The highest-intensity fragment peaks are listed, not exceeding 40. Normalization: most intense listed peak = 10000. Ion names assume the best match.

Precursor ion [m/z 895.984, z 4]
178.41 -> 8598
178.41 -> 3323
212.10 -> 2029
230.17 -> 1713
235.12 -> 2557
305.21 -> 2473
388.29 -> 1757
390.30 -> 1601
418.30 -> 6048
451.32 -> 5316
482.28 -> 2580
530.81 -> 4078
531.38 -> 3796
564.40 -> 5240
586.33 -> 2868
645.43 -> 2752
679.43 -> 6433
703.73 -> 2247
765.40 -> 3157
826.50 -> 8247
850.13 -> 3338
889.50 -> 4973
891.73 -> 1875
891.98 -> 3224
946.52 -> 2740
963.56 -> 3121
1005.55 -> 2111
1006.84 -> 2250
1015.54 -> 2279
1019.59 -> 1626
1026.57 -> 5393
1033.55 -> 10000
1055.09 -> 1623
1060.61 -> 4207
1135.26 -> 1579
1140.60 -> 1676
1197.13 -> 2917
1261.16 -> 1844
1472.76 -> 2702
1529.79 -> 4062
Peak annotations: 451.32 y1+ | 564.40 y2+ | 679.43 y3+ | 826.50 y4+ | 963.56 y5+ | 482.28 y5++ | 1060.61 y6+ | 530.81 y6++ | 1529.79 y10+ | 765.40 y10++ | 1055.09 y12++ | 703.73 y12+++ | 850.13 y16+++ | 418.30 b1+ | 531.38 b2+ | 645.43 b3+ | 889.50 b5+ | 946.52 b6+ | 1033.55 b7+ | 1472.76 b11+ | 1026.57 b13++ | 1197.13 b16++ | 1261.16 b17++ | 586.33 y7-NH3++ | 1015.54 b7-H2O+ | 390.30 a1+ | 1005.55 a7+ | 891.73 precursor-NH3++++ | 212.10 int PN | 235.12 int PH | 1019.59 int PNLDFK(tmtpro) | 305.21 cleaved tag | 891.98 precursor-NH3++++ iso1
Assignment: (tmtpro)-ILNEDGSPNLDFK(tmtpro)PEDQPHFDIK(tmtpro) (prob. 99%)
Calculated monoisotopic mass: 3579.9031 Da
Bond coverage: 15 of 22
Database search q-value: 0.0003
Protein match: Neudesin (NENF, Q9UMX5)
Protein positions: 147-169
Species: Homo sapiens
Precursor neutral mass: 3579.907 Da
Stretches of unproven order: E4-D5, P8-D11, F12-K13, P14-D16

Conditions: Sample origin: Homo sapiens. Sample conditions: strain: HCT116; material: cell lysate; extract: soluble fraction after 48-58 °C heat gradient; multiplexed treatments: water control, O-acetyl-ADP-ribose, ADP-ribose, nicotinamide, NAD, AMP (1 mM each). enzyme=trypsin. Fragmentation was carried out by HCD, with Orbitrap Fusion Lumos as the instrument.